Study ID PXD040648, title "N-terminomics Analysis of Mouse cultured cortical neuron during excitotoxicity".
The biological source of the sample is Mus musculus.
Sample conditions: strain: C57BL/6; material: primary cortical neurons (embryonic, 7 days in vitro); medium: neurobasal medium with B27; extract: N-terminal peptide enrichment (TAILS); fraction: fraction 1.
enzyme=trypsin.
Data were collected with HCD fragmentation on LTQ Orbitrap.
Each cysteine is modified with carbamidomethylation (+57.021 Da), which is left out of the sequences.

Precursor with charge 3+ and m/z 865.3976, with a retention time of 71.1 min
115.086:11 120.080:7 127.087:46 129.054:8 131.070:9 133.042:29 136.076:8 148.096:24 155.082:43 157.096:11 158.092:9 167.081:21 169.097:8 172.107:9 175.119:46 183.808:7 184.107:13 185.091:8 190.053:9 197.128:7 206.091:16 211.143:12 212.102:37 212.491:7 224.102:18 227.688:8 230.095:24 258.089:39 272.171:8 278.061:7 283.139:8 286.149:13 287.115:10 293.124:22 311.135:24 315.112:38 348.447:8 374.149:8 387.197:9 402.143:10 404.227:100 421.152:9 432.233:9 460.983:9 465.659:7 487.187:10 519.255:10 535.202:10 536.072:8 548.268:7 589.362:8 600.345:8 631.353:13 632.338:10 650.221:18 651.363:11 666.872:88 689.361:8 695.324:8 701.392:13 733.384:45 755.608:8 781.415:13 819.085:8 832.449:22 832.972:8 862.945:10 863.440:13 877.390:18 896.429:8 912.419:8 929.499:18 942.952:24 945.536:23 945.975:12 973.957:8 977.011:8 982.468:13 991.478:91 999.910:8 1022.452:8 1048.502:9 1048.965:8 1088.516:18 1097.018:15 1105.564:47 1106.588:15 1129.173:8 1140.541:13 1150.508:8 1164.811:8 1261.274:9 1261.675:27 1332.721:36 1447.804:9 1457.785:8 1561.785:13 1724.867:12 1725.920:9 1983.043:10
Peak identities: 404.227: y3 | 991.478: y16^2+ | 666.872: y11^2+ | 1105.564: y9 | 175.119: y1 | 127.087: a2 | 733.384: y6 | 155.082: b2 | 258.089: internal PC | 315.112: b3 | 212.102: internal PN | 1332.721: y11 | 133.042: Imm-C(cam) | 1261.675: y10 | 230.095: internal PC-CO | 942.952: y15^2+ | 945.536: y8 | 832.449: y7 | 167.081: internal SP-H2O | 1088.516: y18-NH3^2+ | 650.221: internal PCYND | 1097.018: y18^2+ | 286.149: y2-NH3 | 1140.541: y19^2+ | 982.468: y16-H2O^2+ | 781.415: y13^2+ | 1561.785: y13 | 184.107: internal PN-CO | 631.353: y10^2+ | 863.440: y14^2+ isotope | 1724.867: y14 | 157.096: internal SP-CO | 402.143: b4 | 862.945: y14^2+ | 519.255: y4 | 287.115: a3 | 535.202: internal NPCY | 632.338: y5 | 1048.502: y17^2+ | 387.197: y3-NH3 | 421.152: internal PCY | 158.092: y1-NH3 | 185.091: internal SP | 374.149: a4 | 136.076: Imm-Y
Possible identities:
1. GPCSPNPCYNDAK(+28.03)CLVTLDTQR (prob. 0.90)
Mods: dimethylation on K13; Calculated mass: 2593.1723 Da; Precursor mass error: -0.5 ppm; Bonds covered: 18 of 21; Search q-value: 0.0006; Protein match: Lactadherin (Mfge8, P21956); Residues: 66-87